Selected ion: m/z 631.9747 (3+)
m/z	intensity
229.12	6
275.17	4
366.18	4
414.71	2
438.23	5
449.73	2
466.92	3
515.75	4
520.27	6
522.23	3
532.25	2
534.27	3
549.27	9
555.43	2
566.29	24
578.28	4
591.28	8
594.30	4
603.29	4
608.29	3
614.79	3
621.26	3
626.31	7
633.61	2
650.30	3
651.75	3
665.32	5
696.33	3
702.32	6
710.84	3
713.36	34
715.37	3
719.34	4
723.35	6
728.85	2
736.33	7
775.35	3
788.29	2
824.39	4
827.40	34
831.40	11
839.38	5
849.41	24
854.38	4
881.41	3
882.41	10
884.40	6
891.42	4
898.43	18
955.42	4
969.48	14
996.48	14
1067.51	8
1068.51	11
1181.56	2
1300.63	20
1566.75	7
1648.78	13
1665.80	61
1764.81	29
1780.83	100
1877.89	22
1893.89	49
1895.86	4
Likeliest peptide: IDVEHPSAFANFQYGAK (very strong)
Elemental formula: C87H124N22O26
Monoisotopic mass: 1892.9057 Da
Error: -1.8 ppm
Matched intensity: 66%
Bond coverage: 12 of 16
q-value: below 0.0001
Order not fixed by the main ion series: P6-A8, G15-K17
Peak labels:
229.12	6	b_2
275.17	4	y_3
366.18	4	VEH internal
414.71	2	unassigned
438.23	5	y_4
449.73	2	y_8^2
466.92	3	unassigned
515.75	4	unassigned
520.27	6	unassigned
522.23	3	unassigned
532.25	2	unassigned
534.27	3	b_10^2
549.27	9	y_5-17
555.43	2	unassigned
566.29	24	y_5
578.28	4	unassigned
591.28	8	b_11^2
594.30	4	b_5
603.29	4	unassigned
608.29	3	unassigned
614.79	3	unassigned
621.26	3	unassigned
626.31	7	parent-17^3
633.61	2	unassigned
650.30	3	unassigned
651.75	3	unassigned
665.32	5	unassigned
696.33	3	y_6-17
702.32	6	unassigned
710.84	3	y_13-17^2
713.36	34	y_6
715.37	3	unassigned
719.34	4	y_13^2
723.35	6	unassigned
728.85	2	b_13^2
736.33	7	unassigned
775.35	3	y_14-17^2
788.29	2	unassigned
824.39	4	y_15-18^2
827.40	34	y_7
831.40	11	b_8-18
839.38	5	unassigned
849.41	24	b_8
854.38	4	unassigned
881.41	3	y_8-17
882.41	10	y_16-17^2
884.40	6	unassigned
891.42	4	unassigned
898.43	18	y_8
955.42	4	unassigned
969.48	14	unassigned
996.48	14	b_9
1067.51	8	b_10
1068.51	11	unassigned
1181.56	2	b_11
1300.63	20	y_12
1566.75	7	y_14
1648.78	13	y_15-17
1665.80	61	y_15
1764.81	29	unassigned
1780.83	100	y_16
1877.89	22	unassigned
1893.89	49	unassigned
1895.86	4	unassigned

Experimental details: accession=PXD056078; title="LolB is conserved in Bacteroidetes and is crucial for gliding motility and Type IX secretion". The sample was taken from Flavobacterium johnsoniae. Enzymatic digestion was performed using trypsin. Instrument = timsTOF Pro.